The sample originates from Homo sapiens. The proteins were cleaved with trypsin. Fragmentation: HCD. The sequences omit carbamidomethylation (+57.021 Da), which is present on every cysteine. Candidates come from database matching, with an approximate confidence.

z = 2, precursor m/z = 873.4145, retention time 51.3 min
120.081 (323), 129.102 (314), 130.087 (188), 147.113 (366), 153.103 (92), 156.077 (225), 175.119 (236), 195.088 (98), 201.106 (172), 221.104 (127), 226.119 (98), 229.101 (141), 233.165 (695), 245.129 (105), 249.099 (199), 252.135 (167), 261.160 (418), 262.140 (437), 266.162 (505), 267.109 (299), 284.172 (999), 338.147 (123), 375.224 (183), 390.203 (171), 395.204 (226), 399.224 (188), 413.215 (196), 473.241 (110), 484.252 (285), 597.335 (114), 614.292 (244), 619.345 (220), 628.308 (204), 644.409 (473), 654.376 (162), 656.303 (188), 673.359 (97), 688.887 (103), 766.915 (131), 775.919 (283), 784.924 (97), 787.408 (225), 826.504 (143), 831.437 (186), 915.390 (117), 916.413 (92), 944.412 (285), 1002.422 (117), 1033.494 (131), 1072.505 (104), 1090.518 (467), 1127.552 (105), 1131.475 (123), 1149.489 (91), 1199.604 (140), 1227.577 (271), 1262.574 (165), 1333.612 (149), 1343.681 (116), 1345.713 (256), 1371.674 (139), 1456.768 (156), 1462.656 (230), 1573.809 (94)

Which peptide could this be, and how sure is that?
FLQ[Deamidated]EHGSDSFLAEHK
Match probability: 99%

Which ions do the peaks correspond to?
120.08: imm(F)
129.10: y1-H2O
130.09: y1-NH3
147.11: y1
195.09: internal HG
233.17: a2
249.10: internal EH-H2O
261.16: b2
266.16: y2-H2O
267.11: internal EH
284.17: y2
338.15: internal AEH
390.20: b3
395.20: y3-H2O
413.22: y3
484.25: y4
597.34: y5
614.29: y11++
628.31: a5
656.30: b5
831.44: y7
915.39: b8
1002.42: b9
1033.49: y9
1072.51: y10-H2O
1090.52: y10
1131.48: b10-H2O
1149.49: b10
1227.58: y11
1262.57: b11
1333.61: b12
1462.66: b13